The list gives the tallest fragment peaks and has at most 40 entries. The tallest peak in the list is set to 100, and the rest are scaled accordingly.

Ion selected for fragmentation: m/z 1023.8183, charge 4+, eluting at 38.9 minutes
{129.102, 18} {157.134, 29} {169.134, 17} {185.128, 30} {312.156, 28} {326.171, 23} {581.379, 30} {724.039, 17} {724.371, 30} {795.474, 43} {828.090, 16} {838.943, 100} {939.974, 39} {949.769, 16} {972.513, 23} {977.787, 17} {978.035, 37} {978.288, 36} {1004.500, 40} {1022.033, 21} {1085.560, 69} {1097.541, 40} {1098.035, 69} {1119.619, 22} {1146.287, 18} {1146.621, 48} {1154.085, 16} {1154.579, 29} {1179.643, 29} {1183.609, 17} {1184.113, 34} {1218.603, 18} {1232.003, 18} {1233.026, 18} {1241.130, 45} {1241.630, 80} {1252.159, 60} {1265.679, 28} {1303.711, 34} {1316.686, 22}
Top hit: AIITSAVGHLLEQKKPMTEEGKSLPWKFDYLPVIPR
ID confidence: 60%
Competing matches: none of these [40%]
Assigned peaks: 581.379 = y5, 1119.619 = y9, 1252.159 = y21 2+, 1146.287 = y29 3+, 1232.003 = y32 3+, 1265.679 = y33 3+, 977.787 = y34 4+, 185.128 = b2, 795.474 = b15 2+, 157.134 = a2, 978.035 = y34 4+ iso1, 978.288 = y34 4+ iso2, 1146.621 = y29 3+ iso1

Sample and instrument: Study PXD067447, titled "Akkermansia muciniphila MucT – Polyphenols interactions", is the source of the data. The sample is from Akkermansia muciniphila ATCC BAA-835. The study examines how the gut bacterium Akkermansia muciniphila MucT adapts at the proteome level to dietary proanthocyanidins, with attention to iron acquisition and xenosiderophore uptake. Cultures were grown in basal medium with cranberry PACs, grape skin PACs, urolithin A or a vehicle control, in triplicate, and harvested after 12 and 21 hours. Sample details: strain: MucT (ATCC BAA-835); material: cells; medium: basal medium; treatment: vehicle control; time: 21 h. Proteins were cut into peptides with trypsin. The mass spectrometer used was Orbitrap Exploris 480, with HCD as the fragmentation method.